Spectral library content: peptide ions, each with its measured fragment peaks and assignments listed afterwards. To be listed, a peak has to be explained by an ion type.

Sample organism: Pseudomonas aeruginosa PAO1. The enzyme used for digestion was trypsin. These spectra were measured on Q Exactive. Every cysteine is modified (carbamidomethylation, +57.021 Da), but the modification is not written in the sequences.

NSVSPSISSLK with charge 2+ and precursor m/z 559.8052
917.537 : 207 [y9]
818.462 : 1000 [y8]
731.430 : 763 [y7]
634.373 : 87 [y6]
434.260 : 113 [y4]
366.217 : 105 [y7 2+]
301.150 : 274 [b3]
284.123 : 83 [b3-NH3]
283.139 : 259 [b3-H2O]
272.122 : 70 [int(SPS)]
202.082 : 472 [b2]
187.108 : 52 [int(SV)]
185.091 : 139 [int(SP)]
184.071 : 54 [b2-H2O]
174.087 : 392 [a2]
159.113 : 83 [int(SV-CO)]
Confidence: firm, 99%